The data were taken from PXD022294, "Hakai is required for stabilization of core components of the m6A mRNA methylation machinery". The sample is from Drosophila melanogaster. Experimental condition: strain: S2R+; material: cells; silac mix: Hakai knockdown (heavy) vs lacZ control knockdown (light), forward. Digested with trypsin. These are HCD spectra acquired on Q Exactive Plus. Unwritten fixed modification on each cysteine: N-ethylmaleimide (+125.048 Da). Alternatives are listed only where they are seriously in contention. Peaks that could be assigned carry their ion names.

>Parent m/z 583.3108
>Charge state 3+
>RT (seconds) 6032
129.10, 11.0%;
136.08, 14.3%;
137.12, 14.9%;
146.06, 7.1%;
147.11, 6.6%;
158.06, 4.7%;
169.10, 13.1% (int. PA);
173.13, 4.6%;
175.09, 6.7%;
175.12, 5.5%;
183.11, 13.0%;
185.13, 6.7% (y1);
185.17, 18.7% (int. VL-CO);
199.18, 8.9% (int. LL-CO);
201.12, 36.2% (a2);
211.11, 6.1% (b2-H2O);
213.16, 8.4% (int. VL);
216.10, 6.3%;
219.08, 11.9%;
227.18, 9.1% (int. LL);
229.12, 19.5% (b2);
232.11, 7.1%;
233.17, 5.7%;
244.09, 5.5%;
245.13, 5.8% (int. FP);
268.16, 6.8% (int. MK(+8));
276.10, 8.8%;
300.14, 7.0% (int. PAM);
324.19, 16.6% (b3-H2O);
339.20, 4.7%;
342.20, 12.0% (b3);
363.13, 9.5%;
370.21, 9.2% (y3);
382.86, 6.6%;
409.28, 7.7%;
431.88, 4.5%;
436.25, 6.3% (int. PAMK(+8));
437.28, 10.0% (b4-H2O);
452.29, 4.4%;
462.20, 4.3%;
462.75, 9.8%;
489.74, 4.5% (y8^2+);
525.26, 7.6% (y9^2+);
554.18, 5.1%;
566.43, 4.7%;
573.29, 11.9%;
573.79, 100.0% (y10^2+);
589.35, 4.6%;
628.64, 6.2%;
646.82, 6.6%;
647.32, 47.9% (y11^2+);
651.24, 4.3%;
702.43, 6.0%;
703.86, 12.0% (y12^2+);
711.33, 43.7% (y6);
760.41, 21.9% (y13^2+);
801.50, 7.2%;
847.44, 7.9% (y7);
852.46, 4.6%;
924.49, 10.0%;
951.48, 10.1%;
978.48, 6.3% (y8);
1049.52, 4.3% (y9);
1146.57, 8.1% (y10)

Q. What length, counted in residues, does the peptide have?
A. Residue count: 15.

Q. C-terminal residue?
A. That is arginine (R).

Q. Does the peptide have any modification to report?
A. Yes, this peptide has a heavy SILAC label on K9 and a heavy SILAC label on R15.

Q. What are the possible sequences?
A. EVLLFPAMK(+8)PEDANR(+10)
Match probability: 99%